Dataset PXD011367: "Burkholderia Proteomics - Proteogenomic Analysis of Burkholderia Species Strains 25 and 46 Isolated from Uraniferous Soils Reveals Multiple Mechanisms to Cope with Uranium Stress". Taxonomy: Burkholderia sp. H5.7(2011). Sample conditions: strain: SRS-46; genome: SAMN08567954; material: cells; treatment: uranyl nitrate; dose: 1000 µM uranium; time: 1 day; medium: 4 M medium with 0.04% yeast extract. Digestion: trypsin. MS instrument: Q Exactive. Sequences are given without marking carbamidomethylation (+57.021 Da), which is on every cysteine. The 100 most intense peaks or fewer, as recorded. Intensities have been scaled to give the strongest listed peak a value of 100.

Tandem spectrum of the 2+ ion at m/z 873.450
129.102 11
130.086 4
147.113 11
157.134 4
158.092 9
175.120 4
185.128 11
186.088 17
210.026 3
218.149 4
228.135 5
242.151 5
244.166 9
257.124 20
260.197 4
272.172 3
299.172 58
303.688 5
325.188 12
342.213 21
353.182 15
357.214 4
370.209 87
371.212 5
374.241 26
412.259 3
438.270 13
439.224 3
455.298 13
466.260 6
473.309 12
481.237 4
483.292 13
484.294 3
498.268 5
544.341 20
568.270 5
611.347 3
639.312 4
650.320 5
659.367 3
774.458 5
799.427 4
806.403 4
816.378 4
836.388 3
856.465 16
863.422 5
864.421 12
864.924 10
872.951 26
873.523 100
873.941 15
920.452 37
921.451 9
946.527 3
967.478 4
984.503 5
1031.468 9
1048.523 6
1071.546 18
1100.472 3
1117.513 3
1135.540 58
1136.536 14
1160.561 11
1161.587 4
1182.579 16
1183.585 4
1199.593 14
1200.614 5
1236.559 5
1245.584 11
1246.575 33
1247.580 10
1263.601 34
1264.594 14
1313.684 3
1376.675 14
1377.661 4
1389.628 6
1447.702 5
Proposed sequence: IANAIQSQGGM(ox)DAVNLK
How sure: 0.99
Formula: C72H124N22O26S
Calculated mass: 1744.8778 Da
Explained intensity: 67%
Backbone bonds with an ion: 15 of 16
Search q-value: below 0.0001
Residues whose order the peaks leave open: I1-A2
Matched peaks: 147.113 = y1; 260.197 = y2; 374.241 = y3; 473.309 = y4; 544.341 = y5; 659.367 = y6; 806.403 = y7; 863.422 = y8; 920.452 = y9; 1048.523 = y10; 1135.540 = y11; 568.270 = y11^2+; 1263.601 = y12; 1376.675 = y13; 1447.702 = y14; 185.128 = b2; 299.172 = b3; 370.209 = b4; 483.292 = b5; 611.347 = b6; 129.102 = y1-18; 130.086 = y1-17; 357.214 = y3-17; 455.298 = y4-18; 799.427 = y8-64; 1031.468 = y10-17; 1071.546 = y11-64; 1117.513 = y11-18; 1199.593 = y12-64; 1245.584 = y12-18; 1246.575 = y12-17; 353.182 = b4-17; 466.260 = b5-17; 157.134 = a2; 342.213 = a4; 158.092 = int AN-28; 186.088 = int AN; 228.135 = int NL; 242.151 = int IQ; 257.124 = int ANA; 371.212 = b4 13C; 484.294 = b5 13C; 921.451 = y9 13C; 1136.536 = y11 13C; 1247.580 = y12-17 13C; 1264.594 = y12 13C